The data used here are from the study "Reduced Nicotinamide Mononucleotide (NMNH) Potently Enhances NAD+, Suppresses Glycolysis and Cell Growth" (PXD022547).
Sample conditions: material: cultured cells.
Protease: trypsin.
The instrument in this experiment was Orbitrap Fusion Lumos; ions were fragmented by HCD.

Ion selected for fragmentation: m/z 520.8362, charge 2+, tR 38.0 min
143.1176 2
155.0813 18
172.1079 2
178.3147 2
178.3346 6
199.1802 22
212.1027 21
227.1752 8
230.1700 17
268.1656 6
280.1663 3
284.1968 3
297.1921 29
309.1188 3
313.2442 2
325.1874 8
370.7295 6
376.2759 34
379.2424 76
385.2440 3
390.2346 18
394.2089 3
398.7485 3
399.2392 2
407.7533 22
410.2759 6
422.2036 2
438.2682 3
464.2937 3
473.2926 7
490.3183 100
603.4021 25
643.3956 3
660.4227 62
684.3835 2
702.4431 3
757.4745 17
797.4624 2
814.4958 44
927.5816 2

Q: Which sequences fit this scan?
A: ILGPGLNK[+229.1629]
ID confidence: confident, 99%

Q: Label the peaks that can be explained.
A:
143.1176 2 ?
155.0813 18 int(GP)
172.1079 2 ?
178.3147 2 ?
178.3346 6 ?
199.1802 22 a2
212.1027 21 int(GPG)
227.1752 8 b2
230.1700 17 whole tag
268.1656 6 int(LGP)
280.1663 3 ?
284.1968 3 b3
297.1921 29 ?
309.1188 3 ?
313.2442 2 ?
325.1874 8 int(LGPG)
370.7295 6 y5-NH3 2+
376.2759 34 y1
379.2424 76 y5 2+
385.2440 3 ?
390.2346 18 ?
394.2089 3 ?
398.7485 3 ?
399.2392 2 y6-NH3 2+
407.7533 22 y6 2+
410.2759 6 a5
422.2036 2 ?
438.2682 3 b5
464.2937 3 y7 2+
473.2926 7 y2-NH3
490.3183 100 y2
603.4021 25 y3
643.3956 3 y4-NH3
660.4227 62 y4
684.3835 2 ?
702.4431 3 ?
757.4745 17 y5
797.4624 2 ?
814.4958 44 y6
927.5816 2 y7

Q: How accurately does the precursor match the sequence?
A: The deviation from the calculated m/z of 520.8369 is -1.4 ppm.

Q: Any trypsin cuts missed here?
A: Zero missed sites.